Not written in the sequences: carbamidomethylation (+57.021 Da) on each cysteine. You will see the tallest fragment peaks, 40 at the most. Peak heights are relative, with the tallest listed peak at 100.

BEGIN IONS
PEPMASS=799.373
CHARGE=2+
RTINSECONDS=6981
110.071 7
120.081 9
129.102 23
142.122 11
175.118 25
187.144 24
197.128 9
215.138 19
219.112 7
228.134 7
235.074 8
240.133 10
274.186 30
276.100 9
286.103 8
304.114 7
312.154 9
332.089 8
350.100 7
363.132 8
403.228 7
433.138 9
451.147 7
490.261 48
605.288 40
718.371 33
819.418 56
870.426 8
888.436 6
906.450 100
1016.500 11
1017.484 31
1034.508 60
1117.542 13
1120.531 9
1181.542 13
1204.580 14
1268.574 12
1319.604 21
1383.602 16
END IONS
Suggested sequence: ITDSM(ox)QSTLDSEVR - firm
PTMs: oxidation on M5 | Formula: C63H108N18O28S | Calculated mass: 1596.7301 Da | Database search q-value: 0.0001 | Neutral mass: 1596.731 Da | Order not shown by the fragments: I1-T2
Explained peaks: 175.12 -> y1 +R | 274.19 -> y2 +V | 403.23 -> y3 +E | 490.26 -> y4 +S | 605.29 -> y5 +D | 718.37 -> y6 +L | 819.42 -> y7 +T | 906.45 -> y8 +S | 1034.51 -> y9 +Q | 1181.54 -> y10 +M(ox) | 1268.57 -> y11 +S | 1383.60 -> y12 +D | 215.14 -> b2 +IT | 888.44 -> y8-18 | 1016.50 -> y9-18 | 1017.48 -> y9-17 | 1117.54 -> y10-64 | 1204.58 -> y11-64 | 1319.60 -> y12-64 | 197.13 -> b2-18 | 312.15 -> b3-18 | 187.14 -> a2 | 235.07 -> internal SM(ox) | 276.10 -> internal M(ox)Q | 286.10 -> internal TDS-18 | 304.11 -> internal TDS | 332.09 -> internal DSM(ox)-18 | 350.10 -> internal DSM(ox) | 363.13 -> internal SM(ox)Q | 451.15 -> internal TDSM(ox)

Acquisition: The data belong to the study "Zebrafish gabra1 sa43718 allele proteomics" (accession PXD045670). Sample origin: Danio rerio. Digestion protease: trypsin. Tandem mass spectra were obtained on Q Exactive.